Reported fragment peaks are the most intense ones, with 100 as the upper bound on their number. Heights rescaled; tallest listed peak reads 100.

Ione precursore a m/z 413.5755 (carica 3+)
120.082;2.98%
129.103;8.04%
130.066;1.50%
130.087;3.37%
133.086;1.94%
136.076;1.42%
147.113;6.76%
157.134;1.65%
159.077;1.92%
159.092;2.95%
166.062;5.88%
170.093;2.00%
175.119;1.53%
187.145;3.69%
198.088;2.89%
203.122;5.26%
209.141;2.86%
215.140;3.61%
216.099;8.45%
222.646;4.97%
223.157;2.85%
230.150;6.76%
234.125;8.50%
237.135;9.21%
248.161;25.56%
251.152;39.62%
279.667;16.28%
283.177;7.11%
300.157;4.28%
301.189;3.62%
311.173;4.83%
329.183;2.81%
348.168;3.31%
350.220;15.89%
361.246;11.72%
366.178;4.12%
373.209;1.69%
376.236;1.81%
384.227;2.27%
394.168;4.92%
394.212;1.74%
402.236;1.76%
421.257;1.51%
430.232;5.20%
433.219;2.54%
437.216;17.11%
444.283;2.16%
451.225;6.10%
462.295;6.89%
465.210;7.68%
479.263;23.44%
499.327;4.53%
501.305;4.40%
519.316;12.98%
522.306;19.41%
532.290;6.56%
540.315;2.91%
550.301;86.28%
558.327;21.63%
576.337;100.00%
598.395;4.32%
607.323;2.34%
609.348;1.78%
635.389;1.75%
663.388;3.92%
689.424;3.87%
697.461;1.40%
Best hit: IHVEALGGTLTK 0.99
Modified residues: none
Formula: C55H95N15O17
Calculated mass: 1237.7030 Da
Precursor mass error: +1.3 ppm
Share of listed intensity explained: 83%
Backbone bonds with an ion: 10 of 11
Measured neutral mass: 1237.705 Da
Fragment ions:
y1-H2O 129.103
y1-NH3 130.087
y1 147.113
GT internal 159.077
TL-CO internal 187.145
GGT-H2O internal 198.088
HV-CO internal 209.141
TL internal 215.140
GGT internal 216.099
y4-H2O++ 222.646
a2 223.157
y2-H2O 230.150
HV internal 237.135
y2 248.161
b2 251.152
y6-H2O++ 279.667
VEA internal 300.157
LGGT internal 329.183
HVE-H2O internal 348.168
b3 350.220
y3 361.246
HVE internal 366.178
GTLT internal 373.209
HVEA internal 437.216
y4-H2O 444.283
y4 462.295
b4 479.263
y5-H2O 501.305
y5 519.316
a5 522.306
b5-H2O 532.290
b5 550.301
y6-H2O 558.327
y6 576.337
a6 635.389
b6 663.388
y7 689.424

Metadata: Protease for the digest: trypsin. The spectra come from Q Exactive, and fragmentation was by HCD.